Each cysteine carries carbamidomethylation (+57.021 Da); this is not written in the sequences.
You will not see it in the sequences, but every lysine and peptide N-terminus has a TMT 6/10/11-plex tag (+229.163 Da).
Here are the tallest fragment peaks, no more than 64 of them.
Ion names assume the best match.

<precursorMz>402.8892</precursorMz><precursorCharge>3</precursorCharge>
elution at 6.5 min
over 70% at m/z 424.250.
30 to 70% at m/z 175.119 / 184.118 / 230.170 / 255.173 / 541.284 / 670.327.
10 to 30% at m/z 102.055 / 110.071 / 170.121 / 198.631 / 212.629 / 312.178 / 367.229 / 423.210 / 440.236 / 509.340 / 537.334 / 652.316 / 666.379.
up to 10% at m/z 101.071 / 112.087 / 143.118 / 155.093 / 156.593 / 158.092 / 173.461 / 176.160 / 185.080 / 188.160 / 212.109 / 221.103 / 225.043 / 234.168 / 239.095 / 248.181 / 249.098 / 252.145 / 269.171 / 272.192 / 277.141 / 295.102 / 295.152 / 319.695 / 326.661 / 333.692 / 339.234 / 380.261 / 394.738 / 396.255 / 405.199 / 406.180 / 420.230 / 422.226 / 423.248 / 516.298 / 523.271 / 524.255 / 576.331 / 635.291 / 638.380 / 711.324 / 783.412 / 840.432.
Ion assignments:
y1+ +R: 175.12
y2+ +H: 312.18
y2++: 156.59
y3+ +Q: 440.24
y4+ +T: 541.28
y5+ +E: 670.33
y6+ +L: 783.41
y7+ +G: 840.43
b1+ +H: 367.23
b1++: 184.12
b2+ +G: 424.25
b2++: 212.63
b3+ +L: 537.33
b3++: 269.17
b4+ +E: 666.38
b4++: 333.69
y1-NH3+: 158.09
y2-NH3+: 295.15
y3-H2O+: 422.23
y3-NH3+: 423.21
y3-NH3++: 212.11
y4-H2O+: 523.27
y4-NH3+: 524.26
y5-H2O+: 652.32
y5-H2O++: 326.66
a1+: 339.23
a2+: 396.26
a3+: 509.34
a4+: 638.38
imm. Q: 101.07
imm. E: 102.06
imm. H: 110.07
imm. R-NH3: 112.09
tag ion: 230.17
What it could be:
#1 HGLETQHR: 99%
Error: -0.9 ppm
Matched intensity: 74%
Backbone bonds with an ion: 7 of 7
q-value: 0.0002
Source protein: Protein Hook homolog 2 (HOOK2, Q96ED9)
Residues: 497-504
Measured neutral mass: 1205.646 Da
Order taken from the database: none

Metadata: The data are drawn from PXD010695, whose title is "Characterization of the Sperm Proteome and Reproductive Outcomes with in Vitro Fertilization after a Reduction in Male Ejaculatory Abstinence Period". Taxonomy: Homo sapiens. Recorded for this sample: material: sperm from semen; clinical group: normal. Peptides were generated by digestion with trypsin. The instrument in this experiment was Orbitrap Fusion; ions were fragmented by HCD.